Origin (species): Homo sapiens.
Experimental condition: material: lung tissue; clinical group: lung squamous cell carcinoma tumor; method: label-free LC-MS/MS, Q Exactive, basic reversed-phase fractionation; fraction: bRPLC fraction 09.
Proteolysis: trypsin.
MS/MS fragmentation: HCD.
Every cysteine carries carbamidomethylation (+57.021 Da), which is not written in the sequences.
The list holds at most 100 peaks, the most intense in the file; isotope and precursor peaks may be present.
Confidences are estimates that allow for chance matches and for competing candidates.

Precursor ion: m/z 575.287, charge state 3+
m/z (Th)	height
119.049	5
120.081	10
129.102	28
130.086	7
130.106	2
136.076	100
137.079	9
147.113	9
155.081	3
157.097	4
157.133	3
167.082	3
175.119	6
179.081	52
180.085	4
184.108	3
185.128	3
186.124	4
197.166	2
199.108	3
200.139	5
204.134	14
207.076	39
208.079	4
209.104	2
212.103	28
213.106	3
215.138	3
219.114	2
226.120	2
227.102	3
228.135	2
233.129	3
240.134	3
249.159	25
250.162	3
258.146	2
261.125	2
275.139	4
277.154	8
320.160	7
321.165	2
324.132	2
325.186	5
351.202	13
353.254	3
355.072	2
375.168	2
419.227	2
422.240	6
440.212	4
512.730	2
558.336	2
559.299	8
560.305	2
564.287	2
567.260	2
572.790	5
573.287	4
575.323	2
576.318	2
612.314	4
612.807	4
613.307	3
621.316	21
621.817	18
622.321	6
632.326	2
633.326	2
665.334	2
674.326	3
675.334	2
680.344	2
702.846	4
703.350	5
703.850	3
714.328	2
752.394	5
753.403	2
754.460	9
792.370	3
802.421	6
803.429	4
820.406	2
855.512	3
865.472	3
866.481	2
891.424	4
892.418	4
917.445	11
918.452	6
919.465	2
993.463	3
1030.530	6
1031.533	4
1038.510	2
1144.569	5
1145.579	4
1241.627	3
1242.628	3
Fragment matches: 147.11 -> y1, 204.13 -> y2, 351.20 -> y3, 422.24 -> y4, 559.30 -> y5, 674.33 -> y6, 802.42 -> y7, 917.45 -> y8, 1030.53 -> y9, 1144.57 -> y10, 572.79 -> y10++, 1241.63 -> y11, 621.32 -> y11++, 702.85 -> y12++, 207.08 -> b1, 320.16 -> b2, 129.10 -> y1-H2O, 130.09 -> y1-NH3, 186.12 -> y2-H2O, 612.31 -> y11-H2O++, 612.81 -> y11-NH3++, 179.08 -> a1, 184.11 -> int. PN-CO, 200.14 -> int. NI-CO, 209.10 -> int. HA, 212.10 -> int. PN, 219.11 -> int. AF, 228.14 -> int. NI, 233.13 -> int. YP-CO, 249.16 -> int. LY-CO, 261.13 -> int. YP, 277.15 -> int. LY, 324.13 -> int. DHA, 325.19 -> int. PNI, 375.17 -> int. YPN, 440.21 -> int. PNID, 120.08 -> imm(F), 136.08 -> imm(Y), 130.11 -> y1-H2O 13C, 137.08 -> imm(Y) 13C, 180.09 -> a1 13C, 208.08 -> b1 13C, 213.11 -> int. PN 13C, 250.16 -> int. LY-CO 13C, 321.17 -> b2 13C, 560.31 -> y5 13C, 573.29 -> y10++ 13C, 613.31 -> y11-NH3++ 13C, 621.82 -> y11++ 13C, 622.32 -> y11++ 13C2, 675.33 -> y6 13C, 703.35 -> y12++ 13C, 703.85 -> y12++ 13C2, 803.43 -> y7 13C, 918.45 -> y8 13C, 1031.53 -> y9 13C, 1145.58 -> y10 13C, 1242.63 -> y11 13C
Match: [+43.0058]-YLYPNIDKDHAFGK
ID confidence: confident
Modified residues: carbamylation on the N-terminus | Molecular formula: C80H114N20O23 | Share of listed intensity explained: 82% | Bond coverage: 13 of 13 | Source protein: Signal transducer and activator of transcription 1-alpha/beta (STAT1, P42224) | Residues: 666-679 | Precursor neutral mass: 1722.839 Da | Order taken from the database: none